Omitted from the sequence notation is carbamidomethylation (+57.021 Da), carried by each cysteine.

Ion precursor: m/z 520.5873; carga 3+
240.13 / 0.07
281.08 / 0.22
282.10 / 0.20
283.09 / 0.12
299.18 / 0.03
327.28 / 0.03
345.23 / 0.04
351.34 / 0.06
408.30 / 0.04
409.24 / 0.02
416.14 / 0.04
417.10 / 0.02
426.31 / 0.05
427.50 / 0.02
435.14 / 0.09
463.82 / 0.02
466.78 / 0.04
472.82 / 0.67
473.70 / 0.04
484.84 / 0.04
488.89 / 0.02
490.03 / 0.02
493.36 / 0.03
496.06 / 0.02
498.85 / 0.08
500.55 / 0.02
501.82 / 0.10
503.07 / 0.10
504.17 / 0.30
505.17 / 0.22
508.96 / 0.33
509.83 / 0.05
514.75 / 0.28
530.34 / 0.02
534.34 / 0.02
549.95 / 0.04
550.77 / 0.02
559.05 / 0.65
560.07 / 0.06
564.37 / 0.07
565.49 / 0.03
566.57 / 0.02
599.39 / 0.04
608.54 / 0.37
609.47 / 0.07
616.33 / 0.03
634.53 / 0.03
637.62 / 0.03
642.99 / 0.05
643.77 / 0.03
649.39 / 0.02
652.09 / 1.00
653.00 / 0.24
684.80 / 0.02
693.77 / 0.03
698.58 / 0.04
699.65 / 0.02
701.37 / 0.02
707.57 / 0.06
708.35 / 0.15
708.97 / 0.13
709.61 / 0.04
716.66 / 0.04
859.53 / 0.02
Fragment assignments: y4 at 493.36; y5 +A at 564.37; y6 +H at 701.37; y10²⁺ at 559.05; y11²⁺ +V at 608.54; y12²⁺ +S at 652.09; y12³⁺ at 435.14; y13²⁺ +L at 708.35; y14³⁺ +S at 501.82; b4 at 345.23; b7 +VGD at 616.33; b9 +KD at 859.53; b10²⁺ +H at 498.85; b11²⁺ +A at 534.34; b3-H2O at 240.13; y8²⁺ or y13³⁺ at 472.82; prec-H2O³⁺ at 514.75; y5 iso1 at 565.49
Rank 1: GSLSVGDKDHACSVK (99%)
PTMs: only the fixed ones; Cleavages seen: 9 of 14; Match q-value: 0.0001; Precursor neutral mass: 1558.740 Da; Order not fixed by the main ion series: G6-D7, K8-D9, C12-K15

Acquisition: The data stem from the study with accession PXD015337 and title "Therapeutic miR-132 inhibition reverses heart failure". Sampled organism(s): Rattus norvegicus. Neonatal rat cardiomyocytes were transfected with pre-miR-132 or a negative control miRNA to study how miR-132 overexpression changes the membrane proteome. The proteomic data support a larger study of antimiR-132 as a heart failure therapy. The sample: material: neonatal rat cardiomyocytes, membrane protein fraction. Enzyme used for proteolysis: trypsin. What were the spectra measured on? Orbitrap Fusion Lumos. Fragments were measured at unit resolution, so match them within 0.5 m/z.